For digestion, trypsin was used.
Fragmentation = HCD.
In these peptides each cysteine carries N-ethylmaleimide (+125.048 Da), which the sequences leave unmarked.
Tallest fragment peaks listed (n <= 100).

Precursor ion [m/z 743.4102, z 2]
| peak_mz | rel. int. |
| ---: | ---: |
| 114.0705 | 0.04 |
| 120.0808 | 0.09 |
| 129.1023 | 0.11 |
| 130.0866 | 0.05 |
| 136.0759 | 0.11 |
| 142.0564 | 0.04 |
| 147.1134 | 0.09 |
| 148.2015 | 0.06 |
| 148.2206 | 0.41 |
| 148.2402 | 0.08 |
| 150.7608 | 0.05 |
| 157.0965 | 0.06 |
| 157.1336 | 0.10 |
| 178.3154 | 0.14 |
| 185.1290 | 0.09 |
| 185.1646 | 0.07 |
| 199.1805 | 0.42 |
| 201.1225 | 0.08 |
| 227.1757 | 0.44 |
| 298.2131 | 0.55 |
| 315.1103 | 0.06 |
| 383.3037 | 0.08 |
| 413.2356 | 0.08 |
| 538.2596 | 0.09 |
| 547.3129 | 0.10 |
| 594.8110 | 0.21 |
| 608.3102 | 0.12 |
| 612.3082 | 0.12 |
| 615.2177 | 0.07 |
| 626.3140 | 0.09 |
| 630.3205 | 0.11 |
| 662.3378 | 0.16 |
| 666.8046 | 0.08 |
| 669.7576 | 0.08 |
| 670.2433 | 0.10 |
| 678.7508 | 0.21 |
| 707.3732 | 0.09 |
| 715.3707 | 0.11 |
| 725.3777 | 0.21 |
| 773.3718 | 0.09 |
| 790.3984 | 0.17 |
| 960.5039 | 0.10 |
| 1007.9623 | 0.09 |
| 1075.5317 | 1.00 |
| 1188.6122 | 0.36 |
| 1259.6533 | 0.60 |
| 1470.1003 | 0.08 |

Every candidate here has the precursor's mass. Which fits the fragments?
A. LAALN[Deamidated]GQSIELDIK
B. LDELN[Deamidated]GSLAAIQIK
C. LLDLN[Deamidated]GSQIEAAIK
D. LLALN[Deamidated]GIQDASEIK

D, LLALN[Deamidated]GIQDASEIK. Tally of matched b and y ions: 2 for A, 1 for B, 4 for C and 11 for D.

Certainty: very high
Ions assigned: y1 at 147.1134; y5 at 547.3129; y6 at 662.3378; y7 at 790.3984; y9 at 960.5039; y10 at 1075.5317; y11 at 1188.6122; y11^2+ at 594.8110; y12 at 1259.6533; b2 at 227.1757; b3 at 298.2131; y1-18 at 129.1023; y1-17 at 130.0866; y7-17 at 773.3718; a2 at 199.1805; int LA-28 at 157.1336; int LA at 185.1290